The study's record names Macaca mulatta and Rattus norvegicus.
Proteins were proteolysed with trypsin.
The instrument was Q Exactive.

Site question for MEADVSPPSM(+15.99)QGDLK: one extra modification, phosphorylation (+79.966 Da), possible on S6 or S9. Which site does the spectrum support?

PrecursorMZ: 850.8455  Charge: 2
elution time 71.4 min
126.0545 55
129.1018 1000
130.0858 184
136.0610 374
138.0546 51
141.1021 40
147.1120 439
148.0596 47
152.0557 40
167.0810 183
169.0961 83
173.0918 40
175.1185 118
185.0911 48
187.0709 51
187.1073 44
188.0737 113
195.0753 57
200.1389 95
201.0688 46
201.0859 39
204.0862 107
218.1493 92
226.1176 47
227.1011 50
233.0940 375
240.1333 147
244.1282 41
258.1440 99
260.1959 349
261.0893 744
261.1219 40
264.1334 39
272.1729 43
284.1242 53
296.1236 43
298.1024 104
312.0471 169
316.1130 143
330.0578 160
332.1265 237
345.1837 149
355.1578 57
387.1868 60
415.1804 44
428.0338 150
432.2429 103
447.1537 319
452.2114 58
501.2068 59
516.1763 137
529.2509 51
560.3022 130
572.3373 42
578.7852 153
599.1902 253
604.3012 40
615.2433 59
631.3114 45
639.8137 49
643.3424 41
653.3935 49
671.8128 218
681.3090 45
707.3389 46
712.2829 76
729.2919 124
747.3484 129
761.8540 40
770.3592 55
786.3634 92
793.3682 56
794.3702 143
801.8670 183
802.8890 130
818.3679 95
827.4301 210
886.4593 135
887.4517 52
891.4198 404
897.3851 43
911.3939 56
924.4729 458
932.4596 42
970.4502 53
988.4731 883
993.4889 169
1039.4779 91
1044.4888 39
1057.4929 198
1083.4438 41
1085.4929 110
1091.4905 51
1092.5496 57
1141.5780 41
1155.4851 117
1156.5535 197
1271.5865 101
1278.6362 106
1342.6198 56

The modification sits at S6, so the peptide is MEADVS(+79.97)PPSM(+15.99)QGDLK. Fits S6, not S9: y7 at 794.3702, y8 at 891.4198 and y9 at 988.4731.

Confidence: 99%
Assignments: [(129.10, "y1-H2O"), (130.09, "y1-NH3"), (147.11, "y1"), (167.08, "internal PS-H2O"), (173.09, "internal EA-CO"), (185.09, "internal PS"), (187.07, "internal AD"), (201.09, "internal EA"), (233.09, "a2"), (260.20, "y2"), (261.09, "b2"), (298.10, "internal EAD-H2O"), (316.11, "internal EAD"), (332.13, "b3"), (415.18, "internal EADV"), (432.24, "y4"), (447.15, "b4"), (529.25, "y10-H3PO4^2+"), (560.30, "y5"), (578.79, "y11-H3PO4^2+"), (615.24, "b6-H3PO4"), (643.34, "y6-CH4SO"), (671.81, "y13-H3PO4^2+"), (707.34, "y6"), (794.37, "y7"), (891.42, "y8"), (924.47, "y9-CH4SO"), (988.47, "y9"), (1057.49, "y10-H3PO4"), (1156.55, "y11-H3PO4"), (1271.59, "y12-H3PO4"), (1342.62, "y13-H3PO4")]